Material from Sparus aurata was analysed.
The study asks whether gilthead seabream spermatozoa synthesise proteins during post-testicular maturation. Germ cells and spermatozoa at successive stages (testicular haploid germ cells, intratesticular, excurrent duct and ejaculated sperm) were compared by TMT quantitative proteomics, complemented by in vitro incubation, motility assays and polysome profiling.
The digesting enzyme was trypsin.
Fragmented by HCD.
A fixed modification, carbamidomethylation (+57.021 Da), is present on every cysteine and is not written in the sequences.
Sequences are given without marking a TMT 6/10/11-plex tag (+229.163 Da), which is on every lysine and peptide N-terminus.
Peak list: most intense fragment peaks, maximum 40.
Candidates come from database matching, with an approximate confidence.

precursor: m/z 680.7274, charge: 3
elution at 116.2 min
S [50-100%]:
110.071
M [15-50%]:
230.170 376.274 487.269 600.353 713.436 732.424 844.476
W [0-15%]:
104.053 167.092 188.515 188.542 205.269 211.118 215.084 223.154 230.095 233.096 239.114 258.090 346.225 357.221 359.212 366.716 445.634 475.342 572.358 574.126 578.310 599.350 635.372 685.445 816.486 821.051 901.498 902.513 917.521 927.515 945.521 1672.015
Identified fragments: 376.274 = y1, 475.342 = y2, 635.372 = y3, 732.424 = y4, 366.716 = y4(2+), 359.212 = b1, 487.269 = b2, 600.353 = b3, 713.436 = b4, 844.476 = b5, 945.521 = b6, 927.515 = b6-H2O, 572.358 = a3, 685.445 = a4, 816.486 = a5, 917.521 = a6, 211.118 = TH-CO internal, 215.084 = MT-H2O internal, 230.095 = PC-CO internal, 233.096 = MT internal, 239.114 = TH internal, 258.090 = PC internal, 104.053 = imm M, 110.071 = imm H, 230.170 = whole tag
Peptide matches:
#1 EQIIMTHILPCVK	near certain
Mods: only the fixed ones
Mass error: -3.6 ppm
Cleavages seen: 10 of 12
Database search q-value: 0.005
From protein: Protein phosphatase 2, regulatory subunit A, beta b (PPP2R1B, A0A671WF64)
Order taken from the database: H7-L9